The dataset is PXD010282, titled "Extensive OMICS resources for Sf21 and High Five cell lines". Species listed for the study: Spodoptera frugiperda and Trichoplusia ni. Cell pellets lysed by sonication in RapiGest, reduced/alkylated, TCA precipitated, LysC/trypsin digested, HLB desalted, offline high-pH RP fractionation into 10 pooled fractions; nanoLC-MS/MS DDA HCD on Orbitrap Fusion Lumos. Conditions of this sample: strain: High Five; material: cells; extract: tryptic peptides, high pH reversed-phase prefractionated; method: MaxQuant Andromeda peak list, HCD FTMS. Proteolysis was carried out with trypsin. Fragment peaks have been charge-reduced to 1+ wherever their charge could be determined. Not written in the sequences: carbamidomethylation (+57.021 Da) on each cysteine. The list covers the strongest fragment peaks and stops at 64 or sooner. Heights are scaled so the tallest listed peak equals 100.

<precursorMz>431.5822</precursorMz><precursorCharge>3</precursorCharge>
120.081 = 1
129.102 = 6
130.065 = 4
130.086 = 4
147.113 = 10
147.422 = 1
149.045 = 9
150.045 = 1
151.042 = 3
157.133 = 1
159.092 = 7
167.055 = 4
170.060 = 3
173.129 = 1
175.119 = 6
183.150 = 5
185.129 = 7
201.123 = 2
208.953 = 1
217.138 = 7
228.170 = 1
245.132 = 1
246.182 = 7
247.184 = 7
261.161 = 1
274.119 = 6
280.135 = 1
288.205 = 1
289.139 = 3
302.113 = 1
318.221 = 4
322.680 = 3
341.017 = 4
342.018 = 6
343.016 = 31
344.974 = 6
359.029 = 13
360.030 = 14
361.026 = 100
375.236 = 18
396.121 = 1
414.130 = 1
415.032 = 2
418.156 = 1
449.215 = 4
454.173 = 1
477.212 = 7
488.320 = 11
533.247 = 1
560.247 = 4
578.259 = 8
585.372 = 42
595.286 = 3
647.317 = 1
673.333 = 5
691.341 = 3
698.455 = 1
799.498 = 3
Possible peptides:
1) QDLHTLPISLR 0.99
Modified residues: none
Chemical formula: C57H97N17O17
Precursor mass error: -0.0 ppm
Backbone bonds with an ion: 7 of 10
Precursor neutral mass: 1291.725 Da
Order not shown by the fragments: Q1-H4
Marked peaks:
120.081 = 1 <unassigned>
129.102 = 6 <unassigned>
130.065 = 4 <unassigned>
130.086 = 4 <unassigned>
147.113 = 10 <unassigned>
147.422 = 1 <unassigned>
149.045 = 9 <unassigned>
150.045 = 1 <unassigned>
151.042 = 3 <unassigned>
157.133 = 1 <unassigned>
159.092 = 7 <unassigned>
167.055 = 4 <unassigned>
170.060 = 3 <unassigned>
173.129 = 1 <unassigned>
175.119 = 6 <y1>
183.150 = 5 <unassigned>
185.129 = 7 <unassigned>
201.123 = 2 <unassigned>
208.953 = 1 <unassigned>
217.138 = 7 <unassigned>
228.170 = 1 <unassigned>
245.132 = 1 <unassigned>
246.182 = 7 <unassigned>
247.184 = 7 <unassigned>
261.161 = 1 <unassigned>
274.119 = 6 <unassigned>
280.135 = 1 <unassigned>
288.205 = 1 <y2>
289.139 = 3 <b5-H2O(2+)>
302.113 = 1 <unassigned>
318.221 = 4 <unassigned>
322.680 = 3 <unassigned>
341.017 = 4 <unassigned>
342.018 = 6 <unassigned>
343.016 = 31 <unassigned>
344.974 = 6 <unassigned>
359.029 = 13 <unassigned>
360.030 = 14 <unassigned>
361.026 = 100 <unassigned>
375.236 = 18 <y3>
396.121 = 1 <unassigned>
414.130 = 1 <unassigned>
415.032 = 2 <unassigned>
418.156 = 1 <unassigned>
449.215 = 4 <unassigned>
454.173 = 1 <unassigned>
477.212 = 7 <b4-NH3>
488.320 = 11 <y4>
533.247 = 1 <unassigned>
560.247 = 4 <unassigned>
578.259 = 8 <b5-NH3>
585.372 = 42 <y5>
595.286 = 3 <b5>
647.317 = 1 <unassigned>
673.333 = 5 <unassigned>
691.341 = 3 <b6-NH3>
698.455 = 1 <y6>
799.498 = 3 <y7>